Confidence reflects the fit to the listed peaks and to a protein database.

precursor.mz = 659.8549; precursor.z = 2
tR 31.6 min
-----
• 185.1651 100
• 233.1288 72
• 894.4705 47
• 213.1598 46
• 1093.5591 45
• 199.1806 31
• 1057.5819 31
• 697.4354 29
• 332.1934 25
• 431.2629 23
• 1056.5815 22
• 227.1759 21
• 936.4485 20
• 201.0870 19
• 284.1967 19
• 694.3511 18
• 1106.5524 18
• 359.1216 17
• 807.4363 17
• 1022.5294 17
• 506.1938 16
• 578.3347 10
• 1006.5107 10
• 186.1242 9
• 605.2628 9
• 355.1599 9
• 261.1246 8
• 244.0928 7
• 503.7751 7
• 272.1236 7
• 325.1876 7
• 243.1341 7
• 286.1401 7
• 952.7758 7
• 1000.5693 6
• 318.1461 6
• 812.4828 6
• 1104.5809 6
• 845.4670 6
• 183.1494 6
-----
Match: VIAVDDQFVNAK 0.99
Modified residues: none
Molecular formula: C59H95N15O19
Error: +1.8 ppm
Bond coverage: 6 of 11
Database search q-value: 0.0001
Observed mass: 1317.695 Da
Order not fixed by the main ion series: V1-I2, D5-Q7, N10-K12
Peak labels: 332.19 is y3 | 431.26 is y4 | 578.33 is y5 | 936.45 is y8 | 1106.55 is y10 | 213.16 is b2 | 284.20 is b3 | 185.17 is a2 | 286.14 is internal AVD | 359.12 is internal DDQ | 506.19 is internal DDQF

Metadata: Protein cleavage by trypsin. The instrument in this experiment was Q Exactive; ions were fragmented by HCD.